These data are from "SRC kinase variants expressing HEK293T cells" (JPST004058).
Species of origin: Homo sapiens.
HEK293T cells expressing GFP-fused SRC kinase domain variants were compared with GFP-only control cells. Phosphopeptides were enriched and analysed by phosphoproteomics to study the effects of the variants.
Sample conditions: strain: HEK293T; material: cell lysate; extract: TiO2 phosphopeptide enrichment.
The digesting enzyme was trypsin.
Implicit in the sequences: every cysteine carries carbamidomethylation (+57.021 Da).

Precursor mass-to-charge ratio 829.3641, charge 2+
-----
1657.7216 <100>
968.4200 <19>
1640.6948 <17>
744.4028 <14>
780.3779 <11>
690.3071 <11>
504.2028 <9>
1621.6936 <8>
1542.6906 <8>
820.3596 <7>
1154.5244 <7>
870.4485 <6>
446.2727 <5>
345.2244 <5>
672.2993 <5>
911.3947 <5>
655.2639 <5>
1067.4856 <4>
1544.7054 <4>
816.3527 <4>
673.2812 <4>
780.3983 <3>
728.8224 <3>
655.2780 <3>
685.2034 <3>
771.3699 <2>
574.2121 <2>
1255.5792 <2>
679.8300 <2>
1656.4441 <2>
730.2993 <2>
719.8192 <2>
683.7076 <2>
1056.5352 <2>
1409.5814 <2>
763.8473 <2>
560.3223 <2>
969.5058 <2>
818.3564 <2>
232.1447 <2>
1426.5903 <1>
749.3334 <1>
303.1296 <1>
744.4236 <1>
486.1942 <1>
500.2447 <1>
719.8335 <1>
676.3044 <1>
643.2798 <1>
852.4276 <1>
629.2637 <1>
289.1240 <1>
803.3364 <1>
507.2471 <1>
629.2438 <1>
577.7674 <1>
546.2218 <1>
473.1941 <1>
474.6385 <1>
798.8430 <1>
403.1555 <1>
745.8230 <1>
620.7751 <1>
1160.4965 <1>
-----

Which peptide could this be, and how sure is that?
NSSNTSVGS[Phospho]PSNTIGR
Certainty: confident

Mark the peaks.
232.1447 y2 +GR, 345.2244 y3 +I, 446.2727 y4 +T, 560.3223 y5 +N, 744.4028 y7 +PS, 911.3947 y8 +S[Phospho], 968.4200 y9 +G, 1067.4856 y10 +V, 1154.5244 y11 +S, 577.7674 y11(2+), 1255.5792 y12 +T, 728.8224 y14(2+) +SN, 403.1555 b4, 504.2028 b5 +T, 690.3071 b7 +SV, 1426.5903 b14, 870.4485 y9-98, 969.5058 y10-98, 1056.5352 y11-98, 676.3044 y13-18(2+), 679.8300 y14-98(2+), 719.8192 y14-18(2+), 486.1942 b5-18, 574.2121 b6-17, 672.2993 b7-18, 673.2812 b7-17, 730.2993 b8-17, 816.3527 b9-98, 1409.5814 b14-17, 780.3779 precursor-98(2+), 820.3596 precursor-18(2+), 1657.7216 precursor, 303.1296 internal-SNT

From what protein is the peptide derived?
CLIP-associating protein 1 (CLASP1, Q7Z460), residues 1083 to 1098.